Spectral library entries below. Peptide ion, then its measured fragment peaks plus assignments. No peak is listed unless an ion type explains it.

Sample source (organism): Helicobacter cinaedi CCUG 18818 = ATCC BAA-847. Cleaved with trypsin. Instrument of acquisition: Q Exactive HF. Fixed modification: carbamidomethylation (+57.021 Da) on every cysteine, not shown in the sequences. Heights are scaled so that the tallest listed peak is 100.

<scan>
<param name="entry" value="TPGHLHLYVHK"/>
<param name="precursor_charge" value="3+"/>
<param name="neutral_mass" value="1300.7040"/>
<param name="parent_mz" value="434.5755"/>
<mass_to_charge>110.0716 129.1023 130.0866 136.0757 147.1128 171.1123 199.1073 266.1613 284.1725 292.1397 308.1717 364.2332 365.2316 383.2406 400.1979 400.8922 405.2244 414.2137 445.2314 488.2656 506.2774 513.2785 523.7963 528.2899 542.2823 546.3048 552.3094 600.8376 625.3207 655.3633 659.3853 796.4413 909.5273</mass_to_charge>
<rel>100 37 20 10 20 16 4 18 23 13 14 4 4 9 10 19 8 4 5 4 3 11 7 7 11 14 19 11 5 7 13 18 10</rel>
<label>"immonium H" "y1-H2O" "y1-NH3" "immonium Y" "y1" "a2" "b2" "y2-H2O" "y2" "internal PGH" "internal GHL" "internal LHL" "y3-H2O" "y3" "internal YVH" "y10+++" "internal PGHL" "internal HLY" "internal GHLH" "b5-H2O" "b5" "internal HLYV" "y8++" "y4-H2O" "internal PGHLH" "y4" "y9++" "y10++" "b6-H2O" "internal PGHLHL" "y5" "y6" "y7"</label>
</scan>
Confidence in the match: 0.99

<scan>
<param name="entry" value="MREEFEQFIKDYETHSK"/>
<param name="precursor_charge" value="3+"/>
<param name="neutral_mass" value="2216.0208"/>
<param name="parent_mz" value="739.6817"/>
<mass_to_charge>101.0713 102.0553 104.0535 110.0717 120.0812 129.1024 130.0863 136.0757 147.1125 216.1348 225.0981 234.1454 239.1140 240.0979 242.1860 258.1079 265.1186 271.1222 279.0984 293.1134 353.1919 371.2025 411.6759 472.2531 475.7108 504.2436 546.2341 549.2411 560.7844 601.2878 693.3005 727.3434 733.6766 746.3475 764.3542 794.3513 822.3467 861.3795 879.3865 915.4136 922.4120 950.4041 983.4525 989.4633 992.4564 1007.4803 1069.4772 1097.4762 1102.5532 1120.5585 1210.5571</mass_to_charge>
<rel>17 14 11 68 89 99 14 23 19 11 11 50 13 16 8 22 14 8 9 9 9 20 16 25 8 15 20 11 12 9 25 15 15 13 27 10 67 25 61 12 11 100 15 15 9 65 44 77 7 20 39</rel>
<label>"immonium Q" "immonium E" "immonium M" "immonium H" "immonium F" "y1-H2O" "y1-NH3" "immonium Y" "y1" "y2-H2O" "internal HS" "y2" "internal TH" "internal EQ-H2O" "internal IK" "internal EQ" "internal YE-CO" "b2-NH3" "internal DY" "internal YE" "y3-H2O" "y3" "b6++" "y4" "b7++" "y8++" "b4" "b8++" "y9++" "y5" "b5" "b11++" "precursor-H2O+++" "y6-H2O" "y6" "a6" "b6" "y7-H2O" "y7" "b14-NH3++" "a7" "b7" "b15-H2O++" "y8-H2O" "b15++" "y8" "a8" "b8" "y9-H2O" "y9" "b9"</label>
</scan>
Confidence in the match: 0.99

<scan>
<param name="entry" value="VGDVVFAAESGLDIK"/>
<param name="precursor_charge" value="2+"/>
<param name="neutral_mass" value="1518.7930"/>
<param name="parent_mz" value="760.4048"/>
<mass_to_charge>120.0811 129.1024 130.0864 147.1127 157.0969 171.1491 187.1075 199.1440 201.1229 215.1020 217.0811 219.1125 219.1483 229.1171 244.1296 247.1431 258.1454 260.1967 272.1237 286.1396 290.1496 314.1715 318.1812 343.1975 353.1805 357.2142 371.1916 373.1729 375.2231 419.1914 470.2610 488.3065 545.3275 632.3627 832.4395 903.4763 1032.5303 1033.5173 1050.5458 1149.6160</mass_to_charge>
<rel>8 12 7 12 5 9 15 11 11 7 3 4 5 6 5 7 3 17 100 3 3 3 4 48 3 2 46 10 14 9 6 5 11 22 32 37 3 3 63 27</rel>
<label>"immonium F" "a2" "y1-NH3" "y1" "b2" "internal VV-CO" "internal DV-CO" "internal VV" "internal LD-CO" "internal DV" "internal ES" "internal FA" "internal VF-CO" "internal LD" "a3" "internal VF" "internal SGL" "y2" "b3" "internal GLD" "internal FAA" "internal DVV" "internal VFA" "a4" "b4-H2O" "y3-H2O" "b4" "internal SGLD" "y3" "internal FAAE" "b5" "y4" "y5" "y6" "y8" "y9" "y10-H2O" "y10-NH3" "y10" "y11"</label>
</scan>
Confidence in the match: 0.99

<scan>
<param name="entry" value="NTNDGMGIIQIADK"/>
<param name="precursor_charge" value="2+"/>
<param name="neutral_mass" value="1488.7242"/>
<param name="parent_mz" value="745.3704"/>
<mass_to_charge>129.1024 130.0862 143.1178 147.1127 171.1129 188.1031 198.0874 199.0710 216.0977 227.1763 230.0777 242.1502 244.1293 262.1400 284.1964 287.0980 300.1547 302.1519 313.1154 331.1258 333.1769 355.2345 359.1765 361.1181 412.2570 427.1595 428.1416 428.2130 445.1682 446.2619 484.1797 485.1634 523.2914 556.3090 574.3210 615.2139 616.1995 672.2437 673.2239 687.4048 785.3273 786.3094 800.4910 857.5103 988.5558 1045.5751 1160.6007 1274.6416</mass_to_charge>
<rel>24 11 5 29 4 45 12 11 57 4 17 27 5 33 6 13 6 8 7 6 60 13 6 6 9 9 8 8 6 44 5 8 4 11 36 4 5 5 6 74 5 5 17 100 21 47 22 24</rel>
<label>"y1-H2O" "y1-NH3" "internal GI-CO" "y1" "internal GI" "a2" "b2-H2O" "b2-NH3" "b2" "internal II" "internal ND" "internal IQ" "y2-H2O" "y2" "internal GII" "internal NDG" "internal IAD" "internal MGI" "b3-NH3" "internal TND" "y3" "internal IIQ" "internal GMGI" "internal DGMG" "internal GIIQ" "b4-H2O" "b4-NH3" "internal QIAD" "b4" "y4" "b5-H2O" "b5-NH3" "y10++" "y5-H2O" "y5" "b6-H2O" "b6-NH3" "b7-H2O" "b7-NH3" "y6" "b8-H2O" "b8-NH3" "y7" "y8" "y9" "y10" "y11" "y12"</label>
</scan>
Confidence in the match: 0.99

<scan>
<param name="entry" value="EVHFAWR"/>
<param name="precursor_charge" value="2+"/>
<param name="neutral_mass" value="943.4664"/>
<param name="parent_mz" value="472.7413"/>
<mass_to_charge>102.0554 110.0717 112.0871 120.0813 158.0922 159.0916 175.1190 201.1234 209.1392 211.1078 237.1351 257.1397 285.1347 344.1716 348.1669 356.1707 358.6849 361.1984 366.1776 408.2206 415.2070 432.2357 463.7357 495.2369 562.2785 566.2693 579.3041 699.3378 716.3626</mass_to_charge>
<rel>1 70 2 1 5 6 24 25 1 1 5 13 14 9 23 3 55 8 11 2 3 42 7 3 5 2 100 3 31</rel>
<label>"a1" "immonium H" "immonium R-NH3" "immonium F" "y1-NH3" "immonium W" "y1" "a2" "internal VH-CO" "b2-H2O" "internal VH" "internal HF-CO" "internal HF" "y2-NH3" "b3-H2O" "internal HFA" "y5++" "y2" "b3" "y6++" "y3-NH3" "y3" "precursor-H2O++" "b4-H2O" "y4-NH3" "b5-H2O" "y4" "y5-NH3" "y5"</label>
</scan>
Confidence in the match: 0.99